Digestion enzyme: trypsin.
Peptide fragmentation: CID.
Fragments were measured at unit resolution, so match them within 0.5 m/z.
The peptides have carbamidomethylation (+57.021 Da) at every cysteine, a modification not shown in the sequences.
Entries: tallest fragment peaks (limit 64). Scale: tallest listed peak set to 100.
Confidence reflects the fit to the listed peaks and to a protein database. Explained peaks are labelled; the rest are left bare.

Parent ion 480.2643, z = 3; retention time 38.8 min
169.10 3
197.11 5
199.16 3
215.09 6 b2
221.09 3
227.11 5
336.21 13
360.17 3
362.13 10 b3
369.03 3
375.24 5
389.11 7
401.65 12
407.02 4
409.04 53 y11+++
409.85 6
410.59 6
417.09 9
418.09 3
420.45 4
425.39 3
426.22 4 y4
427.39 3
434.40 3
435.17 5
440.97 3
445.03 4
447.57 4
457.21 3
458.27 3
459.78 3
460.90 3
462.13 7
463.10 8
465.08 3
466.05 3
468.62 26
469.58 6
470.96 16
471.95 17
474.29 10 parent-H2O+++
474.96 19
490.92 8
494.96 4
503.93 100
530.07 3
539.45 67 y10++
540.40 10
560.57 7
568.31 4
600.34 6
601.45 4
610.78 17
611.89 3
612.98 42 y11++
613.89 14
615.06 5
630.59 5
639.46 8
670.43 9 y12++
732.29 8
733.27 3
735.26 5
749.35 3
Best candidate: VDFPSRPLTGPPR - high
Modifications: none | Chemical formula: C65H103N19O18 | Monoisotopic mass: 1437.7728 Da | Mass error: -1.2 ppm | Bonds covered: 4 of 12 | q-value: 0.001 | Order taken from the database: P4-T9, G10-R13